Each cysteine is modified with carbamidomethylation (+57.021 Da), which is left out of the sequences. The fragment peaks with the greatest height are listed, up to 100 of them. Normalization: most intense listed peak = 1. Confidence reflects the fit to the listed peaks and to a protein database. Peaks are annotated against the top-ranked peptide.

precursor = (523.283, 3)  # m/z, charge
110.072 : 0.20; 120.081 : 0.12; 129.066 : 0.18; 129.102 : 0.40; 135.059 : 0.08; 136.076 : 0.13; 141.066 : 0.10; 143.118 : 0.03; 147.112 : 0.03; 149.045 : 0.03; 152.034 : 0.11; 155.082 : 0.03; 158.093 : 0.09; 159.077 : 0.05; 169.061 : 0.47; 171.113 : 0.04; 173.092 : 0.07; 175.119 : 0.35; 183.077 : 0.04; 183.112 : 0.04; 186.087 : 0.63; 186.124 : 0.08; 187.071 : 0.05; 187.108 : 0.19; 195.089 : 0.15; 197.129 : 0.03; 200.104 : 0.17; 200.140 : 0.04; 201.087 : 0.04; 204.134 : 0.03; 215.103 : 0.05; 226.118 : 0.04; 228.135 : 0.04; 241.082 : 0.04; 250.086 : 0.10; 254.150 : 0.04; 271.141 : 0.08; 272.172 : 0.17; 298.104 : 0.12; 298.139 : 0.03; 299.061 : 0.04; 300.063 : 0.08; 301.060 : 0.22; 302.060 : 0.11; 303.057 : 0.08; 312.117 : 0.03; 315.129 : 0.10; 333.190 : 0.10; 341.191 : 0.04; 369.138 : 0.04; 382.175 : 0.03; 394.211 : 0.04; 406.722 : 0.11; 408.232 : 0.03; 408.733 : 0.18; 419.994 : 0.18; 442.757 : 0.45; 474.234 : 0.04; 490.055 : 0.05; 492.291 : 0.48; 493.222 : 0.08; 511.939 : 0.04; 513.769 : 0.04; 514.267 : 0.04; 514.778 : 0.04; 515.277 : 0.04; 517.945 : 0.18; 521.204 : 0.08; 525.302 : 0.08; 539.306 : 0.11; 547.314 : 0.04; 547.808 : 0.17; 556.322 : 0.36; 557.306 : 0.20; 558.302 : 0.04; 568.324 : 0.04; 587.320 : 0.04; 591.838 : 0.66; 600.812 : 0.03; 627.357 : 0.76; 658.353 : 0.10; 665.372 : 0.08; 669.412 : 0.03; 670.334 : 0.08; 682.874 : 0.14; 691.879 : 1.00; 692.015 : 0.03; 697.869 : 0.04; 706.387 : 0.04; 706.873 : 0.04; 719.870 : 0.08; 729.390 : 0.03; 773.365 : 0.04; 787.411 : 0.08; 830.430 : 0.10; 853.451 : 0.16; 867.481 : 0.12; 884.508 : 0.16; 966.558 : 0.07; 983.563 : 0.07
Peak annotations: 175.119 y1 +R, 272.172 y2 +P, 669.412 y6, 884.508 y9 +GSA, 442.757 y9++, 492.291 y10++ +V, 556.322 y11++ +Q, 591.838 y12++ +A, 627.357 y13++ +A, 691.879 y14++ +E, 186.087 b2 +GQ, 315.129 b3 +E, 867.481 y9-NH3, 547.314 y11-H2O++, 547.808 y11-NH3++, 682.874 y14-H2O++, 169.061 b2-NH3, 298.104 b3-NH3, 369.138 b4-NH3, 158.093 a2, 141.066 SA-H2O internal, 143.118 AV-CO internal, 159.077 SA internal, 171.113 AV internal, 173.092 EA-CO internal, 183.077 EA-H2O internal, 200.104 AQ internal, 200.140 QV-CO internal, 201.087 EA internal, 228.135 QV internal, 271.141 AAQ internal
Suggested sequence: GQEAAQVGSAAAVRPR (0.99)
Molecular formula: C64H110N24O22
Theoretical neutral mass: 1566.8227 Da
Share of listed intensity explained: 56%
Bonds covered: 9 of 15
Species: Frankia alni
Looks chimeric with: DVTATPSTPR [z=2] - 215.103 b2, 557.306 y5, 658.353 y6, 729.390 y7, 773.365 b8

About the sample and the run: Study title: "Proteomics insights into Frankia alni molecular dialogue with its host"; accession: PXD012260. The sample was taken from Frankia alni ACN14a. Conditions of this sample: strain: ACN14a. Enzyme: trypsin. Instrument: Q Exactive.